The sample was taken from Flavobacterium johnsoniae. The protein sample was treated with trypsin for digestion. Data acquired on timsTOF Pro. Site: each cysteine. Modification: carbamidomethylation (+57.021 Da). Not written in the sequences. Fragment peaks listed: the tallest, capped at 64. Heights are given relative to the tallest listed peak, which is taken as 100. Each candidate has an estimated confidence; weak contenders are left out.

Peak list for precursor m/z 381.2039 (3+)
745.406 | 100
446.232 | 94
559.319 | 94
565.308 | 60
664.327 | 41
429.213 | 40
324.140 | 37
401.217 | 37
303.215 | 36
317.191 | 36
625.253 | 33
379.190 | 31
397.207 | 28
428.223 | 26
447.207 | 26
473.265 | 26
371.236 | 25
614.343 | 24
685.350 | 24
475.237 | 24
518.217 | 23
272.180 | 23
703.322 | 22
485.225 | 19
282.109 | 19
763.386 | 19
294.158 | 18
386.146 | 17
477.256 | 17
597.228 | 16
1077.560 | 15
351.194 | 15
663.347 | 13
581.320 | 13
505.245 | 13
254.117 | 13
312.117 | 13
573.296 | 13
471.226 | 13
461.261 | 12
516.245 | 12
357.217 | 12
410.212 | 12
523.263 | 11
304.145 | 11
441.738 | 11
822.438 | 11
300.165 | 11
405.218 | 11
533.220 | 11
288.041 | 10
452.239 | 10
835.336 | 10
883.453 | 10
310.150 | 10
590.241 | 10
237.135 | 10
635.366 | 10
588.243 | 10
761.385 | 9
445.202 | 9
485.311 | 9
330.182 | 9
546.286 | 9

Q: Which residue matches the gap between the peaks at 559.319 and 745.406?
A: The gap amounts to 186.087; the matching residue is tryptophan (W) at residue mass 186.079.

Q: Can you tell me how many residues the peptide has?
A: Residues: 9.

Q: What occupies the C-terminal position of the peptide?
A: R (arginine).

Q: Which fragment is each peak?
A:
317.19 y3
446.23 y4
559.32 y5
745.41 y6
441.74 y7++
397.21 b3
300.17 y3-NH3
428.22 y4-H2O
429.21 y4-NH3
379.19 b3-H2O
475.24 b8-H2O++
452.24 internal KHW

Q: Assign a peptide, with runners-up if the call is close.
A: MKHWIEAAR
P(correct): 99%
Not ruled out: none close

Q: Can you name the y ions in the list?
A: y3, y4, y5, y6 and y7.

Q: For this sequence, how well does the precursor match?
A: By calculation the m/z is 381.2027, which means an error of +3.2 ppm.

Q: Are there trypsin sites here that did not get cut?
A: 1, located after K2.